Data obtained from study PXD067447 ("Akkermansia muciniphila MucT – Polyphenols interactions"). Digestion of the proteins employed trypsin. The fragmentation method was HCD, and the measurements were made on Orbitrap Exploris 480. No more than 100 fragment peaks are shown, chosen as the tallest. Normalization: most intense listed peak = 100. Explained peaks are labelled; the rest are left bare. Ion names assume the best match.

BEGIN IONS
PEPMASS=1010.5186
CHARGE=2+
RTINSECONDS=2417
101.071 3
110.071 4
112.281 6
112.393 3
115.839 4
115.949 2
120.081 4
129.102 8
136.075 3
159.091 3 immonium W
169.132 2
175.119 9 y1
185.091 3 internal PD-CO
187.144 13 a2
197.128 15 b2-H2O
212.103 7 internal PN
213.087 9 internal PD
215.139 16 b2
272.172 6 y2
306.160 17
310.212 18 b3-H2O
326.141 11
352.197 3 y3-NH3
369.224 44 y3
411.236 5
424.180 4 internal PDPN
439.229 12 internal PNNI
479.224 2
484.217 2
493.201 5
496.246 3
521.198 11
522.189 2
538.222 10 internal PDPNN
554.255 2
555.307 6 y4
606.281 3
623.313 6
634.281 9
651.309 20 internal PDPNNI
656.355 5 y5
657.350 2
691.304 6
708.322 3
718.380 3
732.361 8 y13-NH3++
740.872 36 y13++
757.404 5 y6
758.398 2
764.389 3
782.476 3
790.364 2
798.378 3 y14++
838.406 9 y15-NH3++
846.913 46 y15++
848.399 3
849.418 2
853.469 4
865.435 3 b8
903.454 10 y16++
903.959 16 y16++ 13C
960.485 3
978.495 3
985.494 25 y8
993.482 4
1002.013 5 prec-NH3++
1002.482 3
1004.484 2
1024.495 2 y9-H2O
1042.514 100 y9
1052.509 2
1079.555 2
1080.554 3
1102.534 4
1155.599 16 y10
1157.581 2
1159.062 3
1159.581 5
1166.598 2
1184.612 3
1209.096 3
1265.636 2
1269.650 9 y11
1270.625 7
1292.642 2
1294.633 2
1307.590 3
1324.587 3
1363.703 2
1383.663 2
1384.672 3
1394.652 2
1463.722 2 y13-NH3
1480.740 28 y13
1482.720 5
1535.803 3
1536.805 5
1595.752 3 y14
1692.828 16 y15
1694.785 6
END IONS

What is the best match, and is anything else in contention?
ITIPDPNNIGPMTTWPPR - 0.99

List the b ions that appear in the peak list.
b2 and b8.

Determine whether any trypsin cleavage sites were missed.
No.